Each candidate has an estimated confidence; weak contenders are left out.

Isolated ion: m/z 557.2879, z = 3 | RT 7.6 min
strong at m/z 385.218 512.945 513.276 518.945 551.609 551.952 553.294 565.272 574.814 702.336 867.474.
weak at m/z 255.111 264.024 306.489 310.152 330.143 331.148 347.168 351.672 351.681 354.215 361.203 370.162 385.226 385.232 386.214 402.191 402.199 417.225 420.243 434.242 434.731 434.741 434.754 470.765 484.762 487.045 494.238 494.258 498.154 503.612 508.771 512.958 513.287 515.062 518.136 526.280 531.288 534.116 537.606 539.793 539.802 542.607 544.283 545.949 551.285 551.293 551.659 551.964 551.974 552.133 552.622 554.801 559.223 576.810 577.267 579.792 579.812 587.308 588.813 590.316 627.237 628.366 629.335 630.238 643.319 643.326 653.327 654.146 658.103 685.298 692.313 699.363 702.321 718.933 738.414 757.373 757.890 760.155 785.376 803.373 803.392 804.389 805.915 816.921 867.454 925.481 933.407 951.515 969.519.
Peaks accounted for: y(3) at 347.168, y(4) at 494.238, y(5) at 565.272, y(6) at 702.336, y(6)++ at 351.672, y(7) at 803.373, y(7)++ at 402.191, y(11)++ at 643.319, y(13)++ at 757.373, b(3) at 385.218, b(4) at 513.276, b(6) at 738.414, b(7) at 867.474, b(7)++ at 434.242, b(8)++ at 484.762, b(9)++ at 553.294, b(10)++ at 588.813, y(3)-NH3 at 330.143, y(6)-NH3 at 685.298, y(7)-H2O at 785.376, y(12)-NH3++ at 692.313, b(6)-NH3++ at 361.203, b(9)-H2O++ at 544.283, b(10)-H2O++ at 579.812, b(11)-H2O++ at 653.327, prec-H2O+++ at 551.285, prec-NH3+++ at 551.609, internal THA at 310.152, internal QPK at 354.215
Interpretation: RIDQPKETHAFGRD
Match confidence: very high
Mods: none; Elemental formula: C71H112N24O23; Precursor mass error: +5.2 ppm; Residues whose order the peaks leave open: I2-D3, P5-K6, G12-D14

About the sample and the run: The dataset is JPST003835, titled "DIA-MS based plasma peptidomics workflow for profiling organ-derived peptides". Sample: Mus musculus. Experimental condition: material: liver; extract: endogenous peptide extract. Digestion: none; peptides measured without protease treatment. Tandem mass spectra were obtained on timsTOF HT.